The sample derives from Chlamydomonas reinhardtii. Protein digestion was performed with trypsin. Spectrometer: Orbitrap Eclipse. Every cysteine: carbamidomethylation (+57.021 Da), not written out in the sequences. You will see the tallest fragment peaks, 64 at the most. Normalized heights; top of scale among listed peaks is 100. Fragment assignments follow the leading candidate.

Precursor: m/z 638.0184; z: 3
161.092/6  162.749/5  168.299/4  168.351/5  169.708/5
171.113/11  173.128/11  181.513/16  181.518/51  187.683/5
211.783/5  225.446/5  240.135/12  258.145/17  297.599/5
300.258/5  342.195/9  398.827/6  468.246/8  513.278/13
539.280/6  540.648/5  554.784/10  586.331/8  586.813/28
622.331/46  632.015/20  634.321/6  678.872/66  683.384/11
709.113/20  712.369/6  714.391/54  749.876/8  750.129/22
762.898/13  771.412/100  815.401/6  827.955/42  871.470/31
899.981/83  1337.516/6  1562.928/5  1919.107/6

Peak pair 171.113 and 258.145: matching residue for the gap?
Gap 87.032: serine (S), residue mass 87.032.

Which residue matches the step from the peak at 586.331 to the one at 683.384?
With a residue mass of 97.053, proline (P) matches the gap of 97.053.

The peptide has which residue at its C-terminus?
R = arginine.

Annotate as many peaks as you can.
y5 (586.331), y6 (683.384), y6++ (342.195), y9++ (513.278), y10++ (586.813), y11++ (622.331), y12++ (678.872), y13++ (714.391), y14++ (771.412), y15++ (827.955), y16++ (871.470), y17++ (899.981), b2 (171.113), b3 (258.145), y14-NH3++ (762.898), b3-H2O (240.135), b5-NH3 (468.246), b6-NH3 (539.280), parent-H2O+++ (632.015)

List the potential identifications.
LGSLNALAFGREPPVTNR, 0.99

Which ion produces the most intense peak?
Ion y14++ is the peak at m/z 771.412: the last 14 residues (NALAFGREPPVTNR), charge 2+.

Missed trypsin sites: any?
Yes; the enzyme missed 1, after R11.

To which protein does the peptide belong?
Endonuclease/exonuclease/phosphatase domain-containing protein (CHLRE_01g018850v5, A0A2K3E5X8), residues 309 to 326.